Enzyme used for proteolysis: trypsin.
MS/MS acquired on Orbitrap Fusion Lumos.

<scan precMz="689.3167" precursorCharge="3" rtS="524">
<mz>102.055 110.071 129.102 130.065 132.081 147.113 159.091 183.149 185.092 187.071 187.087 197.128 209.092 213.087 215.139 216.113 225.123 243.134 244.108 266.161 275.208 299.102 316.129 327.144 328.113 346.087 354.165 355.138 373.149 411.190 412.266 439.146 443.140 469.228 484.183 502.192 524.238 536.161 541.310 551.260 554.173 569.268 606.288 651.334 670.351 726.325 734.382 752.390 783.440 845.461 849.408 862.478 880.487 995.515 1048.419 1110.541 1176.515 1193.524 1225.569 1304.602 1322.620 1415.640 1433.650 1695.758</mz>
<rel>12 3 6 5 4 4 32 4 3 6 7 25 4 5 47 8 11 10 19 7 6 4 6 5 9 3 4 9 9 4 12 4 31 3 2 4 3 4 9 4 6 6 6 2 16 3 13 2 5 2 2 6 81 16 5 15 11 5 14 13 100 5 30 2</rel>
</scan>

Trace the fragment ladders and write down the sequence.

For the precursor at m/z 689.3167 in charge state 3+, the neutral mass is 2064.928 Da.

Start at 19.018 (water plus a proton) and follow the y series from the C-terminus:
y1 147.113: +128.095 = K
y2 275.208: +128.095 = K
y3 412.266: +137.058 = H
y4 541.310: +129.044 = E
y5 670.351: +129.041 = E
y6 783.440: +113.089 = L/I
y7 880.487: +97.047 = P
y8 995.515: +115.028 = D
y9 1110.541: +115.026 = D
y10 1225.569: +115.028 = D
y11 1322.620: +97.051 = P
The last y ion falls 743.32 short of MH+, which corresponds to a gap, not read here

Partial sequence: [743.32]PDDDPLEEHKK. Each L may be isoleucine.

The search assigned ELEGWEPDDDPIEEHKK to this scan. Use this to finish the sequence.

- ELEGWE: calculated 743.313, observed 743.32
Its calculated mass is 2064.928 Da, and the precursor gives 2064.928.

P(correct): 0.99
Ion assignments:
1322.620 y11
880.487 y7
215.139 a2
159.091 Imm-W
443.140 int(PDDD)
1433.650 y12-H2O
244.108 int(GW)
995.515 y8
670.351 y5
1110.541 y9
1225.569 y10
1304.602 y11-H2O
734.382 int(PIEEHK)
412.266 y3
102.055 a1
225.123 b2-H2O
243.134 b2
355.138 int(EGW-H2O)
373.149 int(EGW)
541.310 y4
328.113 int(PDD)
216.113 int(GW-CO)
266.161 int(HK)
275.208 y2
606.288 int(PIEEH)
187.071 int(EG)
316.129 int(WE)
862.478 y7-H2O
129.102 y1-H2O
783.440 y6
213.087 int(PD)
354.165 b3-H2O
502.192 int(EGWE)
411.190 b4-H2O
147.113 y1
185.092 int(PD-CO)
469.228 int(PIEE)
110.071 Imm-H
346.087 int(DDD)